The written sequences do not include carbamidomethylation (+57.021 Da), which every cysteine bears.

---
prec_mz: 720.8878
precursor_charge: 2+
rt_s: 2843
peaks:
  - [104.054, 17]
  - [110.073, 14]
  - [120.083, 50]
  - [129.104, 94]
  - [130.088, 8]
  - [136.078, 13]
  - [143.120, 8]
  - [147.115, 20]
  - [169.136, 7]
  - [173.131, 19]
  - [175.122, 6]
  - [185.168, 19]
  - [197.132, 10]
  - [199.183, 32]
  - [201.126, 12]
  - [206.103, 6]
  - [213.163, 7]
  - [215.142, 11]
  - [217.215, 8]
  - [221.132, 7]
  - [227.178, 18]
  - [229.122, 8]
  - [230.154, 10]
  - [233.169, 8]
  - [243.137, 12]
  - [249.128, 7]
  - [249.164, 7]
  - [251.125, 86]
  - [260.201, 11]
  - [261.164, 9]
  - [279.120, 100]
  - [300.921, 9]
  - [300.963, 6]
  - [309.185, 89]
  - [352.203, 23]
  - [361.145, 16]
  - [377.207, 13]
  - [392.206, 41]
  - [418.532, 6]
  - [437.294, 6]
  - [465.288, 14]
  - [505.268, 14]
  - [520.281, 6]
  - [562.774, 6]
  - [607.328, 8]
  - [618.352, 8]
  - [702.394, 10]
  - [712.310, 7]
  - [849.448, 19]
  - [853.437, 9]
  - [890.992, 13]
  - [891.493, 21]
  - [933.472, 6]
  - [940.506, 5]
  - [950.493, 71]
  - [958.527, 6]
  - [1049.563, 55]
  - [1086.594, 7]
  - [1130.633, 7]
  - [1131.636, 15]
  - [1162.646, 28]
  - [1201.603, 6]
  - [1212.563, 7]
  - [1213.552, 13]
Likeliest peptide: M[+15.9949]FIVTNTIQTEK [probable]
PTMs: oxidation on M1 | Monoisotopic mass: 1439.7330 Da | Mass error: +19.4 ppm | Explained intensity: 11% | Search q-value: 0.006
Matched peaks: 104.054 immonium M, 120.083 immonium F, 130.088 y_1-NH3, 147.115 y_1, 377.207 y_3, 505.268 y_4, 618.352 y_5

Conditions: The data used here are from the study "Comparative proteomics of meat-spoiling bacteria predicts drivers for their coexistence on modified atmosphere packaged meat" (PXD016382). The protease here was trypsin. Peptides were fragmented with HCD and the spectra were recorded on Q Exactive HF-X.